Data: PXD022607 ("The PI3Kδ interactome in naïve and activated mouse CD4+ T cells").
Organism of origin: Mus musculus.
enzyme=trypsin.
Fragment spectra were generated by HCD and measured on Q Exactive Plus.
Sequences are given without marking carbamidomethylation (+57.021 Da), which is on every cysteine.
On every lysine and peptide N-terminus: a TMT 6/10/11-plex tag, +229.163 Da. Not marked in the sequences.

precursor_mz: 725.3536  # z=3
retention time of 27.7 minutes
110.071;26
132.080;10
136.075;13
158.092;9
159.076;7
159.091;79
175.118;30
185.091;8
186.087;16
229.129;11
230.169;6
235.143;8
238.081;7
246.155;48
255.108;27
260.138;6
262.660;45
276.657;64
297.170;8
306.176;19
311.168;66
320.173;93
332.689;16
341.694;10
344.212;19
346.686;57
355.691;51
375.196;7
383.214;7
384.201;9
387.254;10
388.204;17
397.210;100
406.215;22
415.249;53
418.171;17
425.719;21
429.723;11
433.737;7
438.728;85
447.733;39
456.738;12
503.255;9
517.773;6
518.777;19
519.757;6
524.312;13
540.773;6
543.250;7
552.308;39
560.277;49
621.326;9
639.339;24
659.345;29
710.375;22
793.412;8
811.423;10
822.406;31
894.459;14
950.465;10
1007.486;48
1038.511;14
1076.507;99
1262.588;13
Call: NAHSATTWS[Dehydrated]GQYVGGAEAR
Assignment confidence: 90%
Modifications: dehydration on S9; Theoretical neutral mass: 2173.0504 Da; Precursor error: -5.2 ppm; Explained intensity: 79%; Backbone bonds with an ion: 17 of 18; Species: Streptomyces avidinii; Order not fixed by the main ion series: G15-A16
Fragment ions:
110.071;26 (immonium H)
132.080;10 (unknown)
136.075;13 (immonium Y)
158.092;9 (y1-NH3)
159.076;7 (SA internal)
159.091;79 (immonium W)
175.118;30 (y1)
185.091;8 (unknown)
186.087;16 (GQ internal)
229.129;11 (y2-NH3)
230.169;6 (cleaved tag)
235.143;8 (unknown)
238.081;7 (unknown)
246.155;48 (y2)
255.108;27 (S[Dehydrated]GQ internal)
260.138;6 (unknown)
262.660;45 (unknown)
276.657;64 (b3++)
297.170;8 (unknown)
306.176;19 (unknown)
311.168;66 (b4-H2O++)
320.173;93 (b4++)
332.689;16 (unknown)
341.694;10 (unknown)
344.212;19 (b1)
346.686;57 (b5-H2O++)
355.691;51 (b5++)
375.196;7 (y3)
383.214;7 (unknown)
384.201;9 (unknown)
387.254;10 (a2)
388.204;17 (unknown)
397.210;100 (b6-H2O++)
406.215;22 (b6++)
415.249;53 (b2)
418.171;17 (S[Dehydrated]GQY internal)
425.719;21 (unknown)
429.723;11 (unknown)
433.737;7 (unknown)
438.728;85 (unknown)
447.733;39 (b7-H2O++)
456.738;12 (b7++)
503.255;9 (y5)
517.773;6 (unknown)
518.777;19 (unknown)
519.757;6 (unknown)
524.312;13 (a3)
540.773;6 (b8-H2O++)
543.250;7 (y6-NH3)
552.308;39 (b3)
560.277;49 (y6)
621.326;9 (b4-H2O)
639.339;24 (b4)
659.345;29 (y7)
710.375;22 (b5)
793.412;8 (b6-H2O)
811.423;10 (b6)
822.406;31 (y8)
894.459;14 (b7-H2O)
950.465;10 (y9)
1007.486;48 (y10)
1038.511;14 (unknown)
1076.507;99 (y11)
1262.588;13 (y12)